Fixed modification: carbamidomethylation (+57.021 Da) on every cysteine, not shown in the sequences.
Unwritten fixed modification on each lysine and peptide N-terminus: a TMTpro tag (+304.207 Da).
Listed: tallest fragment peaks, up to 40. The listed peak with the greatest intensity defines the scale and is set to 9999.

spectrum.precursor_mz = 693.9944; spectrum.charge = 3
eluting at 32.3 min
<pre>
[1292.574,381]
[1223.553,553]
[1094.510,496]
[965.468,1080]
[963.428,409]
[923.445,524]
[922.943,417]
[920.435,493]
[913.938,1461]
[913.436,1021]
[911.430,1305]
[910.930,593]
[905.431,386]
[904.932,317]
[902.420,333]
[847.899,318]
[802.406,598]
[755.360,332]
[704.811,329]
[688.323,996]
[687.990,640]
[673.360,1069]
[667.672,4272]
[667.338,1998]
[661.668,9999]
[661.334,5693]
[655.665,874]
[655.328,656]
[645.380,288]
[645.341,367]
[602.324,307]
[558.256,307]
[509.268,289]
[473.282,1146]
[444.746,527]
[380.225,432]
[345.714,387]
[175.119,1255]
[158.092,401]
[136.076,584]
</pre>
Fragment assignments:
175.119 → y1
473.282 → y4
602.324 → y5
673.360 → y6
802.406 → y7
965.468 → y8
1094.510 → y9
1223.553 → y10
345.714 → b3(2+)
558.256 → b6(2+)
158.092 → y1-NH3
1292.574 → y11-H3PO4
380.225 → b4-H3PO4(2+)
444.746 → b5-H3PO4(2+)
509.268 → b6-H3PO4(2+)
755.360 → b10-H3PO4(2+)
847.899 → b12-H3PO4(2+)
661.334 → parent-H3PO4(3+)
687.990 → parent-H2O(3+)
688.323 → parent-NH3(3+)
136.076 → immonium Y
661.668 → parent-H3PO4(3+) isotope
Match: TQRS[Phospho]EEYEAEGQLR - 95%
Modifications: phosphorylation on S4 | Formula: C77[13C]7H136N23[15N]2O34P | Monoisotopic mass: 2078.9595 Da | Mass error: +0.9 ppm | Backbone bonds with an ion: 9 of 13 | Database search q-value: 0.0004 | From protein: Ninein (NIN, Q8N4C6) | Residues the ladder does not order: T1-R3, G11-L13

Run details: Species: Homo sapiens. Sample details: run type: fraction series; extract: Fe-NTA phosphopeptide enrichment; fraction: 17. The protease used was trypsin. Which instrument and fragmentation? Orbitrap Ascend and HCD.